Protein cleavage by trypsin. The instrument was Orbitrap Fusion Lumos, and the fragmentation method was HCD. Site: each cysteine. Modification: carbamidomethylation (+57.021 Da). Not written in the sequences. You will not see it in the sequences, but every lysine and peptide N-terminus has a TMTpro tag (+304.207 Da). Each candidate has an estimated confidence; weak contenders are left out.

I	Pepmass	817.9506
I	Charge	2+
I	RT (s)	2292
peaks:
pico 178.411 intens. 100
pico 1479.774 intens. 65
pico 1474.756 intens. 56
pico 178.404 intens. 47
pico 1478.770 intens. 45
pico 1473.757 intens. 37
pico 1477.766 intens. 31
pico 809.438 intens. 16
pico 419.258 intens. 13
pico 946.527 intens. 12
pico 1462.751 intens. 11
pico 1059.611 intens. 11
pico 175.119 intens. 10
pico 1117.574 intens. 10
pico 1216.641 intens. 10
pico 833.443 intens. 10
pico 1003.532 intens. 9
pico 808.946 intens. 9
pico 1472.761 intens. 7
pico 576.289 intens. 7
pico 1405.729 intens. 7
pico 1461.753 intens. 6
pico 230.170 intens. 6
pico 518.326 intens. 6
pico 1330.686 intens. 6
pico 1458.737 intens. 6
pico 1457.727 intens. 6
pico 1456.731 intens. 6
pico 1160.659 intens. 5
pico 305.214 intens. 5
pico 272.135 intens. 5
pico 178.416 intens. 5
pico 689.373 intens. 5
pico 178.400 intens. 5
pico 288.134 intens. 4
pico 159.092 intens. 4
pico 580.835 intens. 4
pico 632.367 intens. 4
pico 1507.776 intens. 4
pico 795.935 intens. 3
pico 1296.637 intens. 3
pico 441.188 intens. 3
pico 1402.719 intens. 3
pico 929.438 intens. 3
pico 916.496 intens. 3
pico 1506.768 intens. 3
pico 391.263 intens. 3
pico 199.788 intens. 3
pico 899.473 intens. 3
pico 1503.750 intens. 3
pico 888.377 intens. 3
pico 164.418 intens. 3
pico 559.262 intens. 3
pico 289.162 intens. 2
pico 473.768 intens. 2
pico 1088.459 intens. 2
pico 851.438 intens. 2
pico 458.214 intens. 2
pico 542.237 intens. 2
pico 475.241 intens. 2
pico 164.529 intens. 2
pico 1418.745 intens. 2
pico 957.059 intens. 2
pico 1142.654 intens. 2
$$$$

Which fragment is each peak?
y1 at 175.119, y2 at 289.162, y3 at 475.241, y4 at 576.289, y5 at 689.373, y7 at 916.496, y8 at 1003.532, y9 at 1117.574, y10 at 1216.641, b1 at 419.258, b2 at 518.326, b3 at 632.367, b5 at 833.443, b6 at 946.527, b7 at 1059.611, b8 at 1160.659, y2-NH3 at 272.135, y3-NH3 at 458.214, y4-NH3 at 559.262, y7-NH3 at 899.473, b8-H2O at 1142.654, a1 at 391.263, precursor-H2O++ at 808.946, precursor-NH3++ at 809.438, Imm-W at 159.092, whole tag at 305.214

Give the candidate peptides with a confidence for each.
NVNSNLITWNR
Probability correct: 99%